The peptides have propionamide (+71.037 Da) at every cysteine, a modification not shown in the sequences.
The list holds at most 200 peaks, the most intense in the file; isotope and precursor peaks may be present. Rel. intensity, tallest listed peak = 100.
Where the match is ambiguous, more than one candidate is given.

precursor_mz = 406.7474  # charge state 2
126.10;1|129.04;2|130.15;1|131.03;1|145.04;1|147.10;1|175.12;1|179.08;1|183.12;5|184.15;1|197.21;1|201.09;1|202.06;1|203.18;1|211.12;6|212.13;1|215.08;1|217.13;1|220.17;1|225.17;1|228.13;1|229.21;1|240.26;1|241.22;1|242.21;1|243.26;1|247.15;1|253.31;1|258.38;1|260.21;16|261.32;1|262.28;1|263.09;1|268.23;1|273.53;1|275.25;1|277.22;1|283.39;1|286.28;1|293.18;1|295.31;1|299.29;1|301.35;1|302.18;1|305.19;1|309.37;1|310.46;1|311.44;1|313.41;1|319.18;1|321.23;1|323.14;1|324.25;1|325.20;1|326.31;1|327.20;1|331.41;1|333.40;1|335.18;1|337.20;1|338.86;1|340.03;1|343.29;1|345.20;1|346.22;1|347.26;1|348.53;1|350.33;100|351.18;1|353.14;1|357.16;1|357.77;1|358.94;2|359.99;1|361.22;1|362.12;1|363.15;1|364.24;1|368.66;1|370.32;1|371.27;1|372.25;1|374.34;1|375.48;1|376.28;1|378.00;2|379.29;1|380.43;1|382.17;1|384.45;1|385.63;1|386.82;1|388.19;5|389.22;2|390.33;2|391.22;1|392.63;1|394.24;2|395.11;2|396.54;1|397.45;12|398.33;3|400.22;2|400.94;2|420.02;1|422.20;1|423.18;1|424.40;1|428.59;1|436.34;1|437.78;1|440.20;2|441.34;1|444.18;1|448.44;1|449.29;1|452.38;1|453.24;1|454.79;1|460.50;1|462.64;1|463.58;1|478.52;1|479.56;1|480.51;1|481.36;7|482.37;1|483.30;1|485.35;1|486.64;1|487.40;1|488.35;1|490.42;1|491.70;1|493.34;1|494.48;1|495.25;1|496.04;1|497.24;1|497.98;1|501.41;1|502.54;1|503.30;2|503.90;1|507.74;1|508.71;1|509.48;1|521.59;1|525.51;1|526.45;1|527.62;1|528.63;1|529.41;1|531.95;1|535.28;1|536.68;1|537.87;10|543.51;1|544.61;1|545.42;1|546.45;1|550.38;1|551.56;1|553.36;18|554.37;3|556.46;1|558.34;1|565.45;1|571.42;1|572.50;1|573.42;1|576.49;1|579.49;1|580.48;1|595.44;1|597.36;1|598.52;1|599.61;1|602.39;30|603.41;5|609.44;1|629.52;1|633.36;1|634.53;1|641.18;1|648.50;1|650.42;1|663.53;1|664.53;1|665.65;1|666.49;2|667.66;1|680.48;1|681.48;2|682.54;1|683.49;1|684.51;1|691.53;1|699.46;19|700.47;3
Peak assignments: y2 260.21, y6 602.39, y7 699.46, y7(2+) 350.33, b2 211.12, b6 553.36, b7 666.49, y7-18 681.48, a2 183.12, precursor-18(2+) 397.45, b6 13C 554.37, y6 13C 603.41, b7 13C 667.66, y7-18 13C 682.54, y7 13C 700.47
Possible sequences:
  LPGGVEIK - very high
Elemental formula: C37H65N9O11; Calculated mass: 811.4804 Da; Error: -0.1 ppm; Explained intensity: 66%; Bond coverage: 4 of 7; From protein: Phenylalanine--tRNA ligase beta subunit (pheT, Q189P6); Organism: Clostridioides difficile; Order not fixed by the main ion series: G3-E6

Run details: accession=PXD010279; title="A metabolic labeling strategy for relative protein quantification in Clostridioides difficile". The origin of the sample is Clostridioides difficile 630. Recorded for this sample: strain: 630Δerm; material: cells; extract: cytosolic protein fraction; medium: brain heart infusion (BHI) complex medium; time: late exponential phase; internal standard: 15N-labelled cells grown on 15N-CDCM. Enzyme: trypsin. Precursors were fragmented using CID; instrument: LTQ Orbitrap Velos. Fragment tolerance: 0.5 m/z.